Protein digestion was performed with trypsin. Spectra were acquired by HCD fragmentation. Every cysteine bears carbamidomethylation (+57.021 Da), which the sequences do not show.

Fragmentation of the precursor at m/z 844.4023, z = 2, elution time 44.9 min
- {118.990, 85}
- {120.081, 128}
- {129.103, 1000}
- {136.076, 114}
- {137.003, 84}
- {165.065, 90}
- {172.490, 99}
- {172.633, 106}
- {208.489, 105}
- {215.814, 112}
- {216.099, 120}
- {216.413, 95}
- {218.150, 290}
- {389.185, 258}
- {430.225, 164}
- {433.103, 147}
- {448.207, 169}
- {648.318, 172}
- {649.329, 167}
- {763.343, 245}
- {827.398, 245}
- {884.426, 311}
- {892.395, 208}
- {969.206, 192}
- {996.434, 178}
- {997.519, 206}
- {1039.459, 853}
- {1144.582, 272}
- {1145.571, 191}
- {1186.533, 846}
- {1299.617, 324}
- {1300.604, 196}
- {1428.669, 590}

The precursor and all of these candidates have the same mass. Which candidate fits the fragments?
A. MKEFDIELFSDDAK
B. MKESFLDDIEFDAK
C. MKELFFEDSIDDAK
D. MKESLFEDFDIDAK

C, i.e. MKELFFEDSIDDAK. A count of matched b and y ions gives 5 for A, 4 for B, 11 for C and 4 for D.

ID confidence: 0.99
Ions assigned: 218.15 = y2 | 448.21 = y4 | 648.32 = y6 | 763.34 = y7 | 892.40 = y8 | 1039.46 = y9 | 1186.53 = y10 | 1299.62 = y11 | 1428.67 = y12 | 389.19 = b3 | 649.33 = b5 | 129.10 = y1-H2O | 120.08 = immonium F